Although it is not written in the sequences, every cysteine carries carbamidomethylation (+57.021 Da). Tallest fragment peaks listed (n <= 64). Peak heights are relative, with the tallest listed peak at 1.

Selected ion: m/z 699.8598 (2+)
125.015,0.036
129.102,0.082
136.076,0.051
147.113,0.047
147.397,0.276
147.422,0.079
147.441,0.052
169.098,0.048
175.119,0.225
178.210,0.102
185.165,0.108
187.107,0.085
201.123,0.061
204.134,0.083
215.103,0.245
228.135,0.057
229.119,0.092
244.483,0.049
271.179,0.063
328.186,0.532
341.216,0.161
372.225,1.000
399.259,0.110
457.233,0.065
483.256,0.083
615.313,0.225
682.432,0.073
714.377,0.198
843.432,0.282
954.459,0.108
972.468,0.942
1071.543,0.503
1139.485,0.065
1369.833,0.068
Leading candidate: VDLVEEVNEPAGK
Assignment confidence: 99%
Modified residues: none; Error: +0.9 ppm; Intensity explained: 75%; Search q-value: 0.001; Stretches of unproven order: V1-D2, N8-E9, P10-A11
Fragment ions: 129.102 [y1-H2O], 147.113 [y1], 169.098 [int(PA)], 187.107 [a2], 201.123 [int(DL-CO)], 204.134 [y2], 215.103 [b2], 229.119 [int(DL)], 328.186 [b3], 372.225 [y4], 457.233 [int(DLVE)], 483.256 [y5-H2O], 615.313 [y6], 714.377 [y7], 843.432 [y8], 954.459 [y9-H2O], 972.468 [y9], 1071.543 [y10]

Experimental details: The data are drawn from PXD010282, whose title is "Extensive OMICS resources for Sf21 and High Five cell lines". Species in the dataset: Spodoptera frugiperda and Trichoplusia ni. Sample conditions: strain: High Five; material: cells; extract: tryptic peptides, high pH reversed-phase prefractionated; method: MaxQuant Andromeda peak list, HCD FTMS. Protease: trypsin. Multiply charged fragments may be listed at their singly charged m/z, since the data were charge-deconvoluted.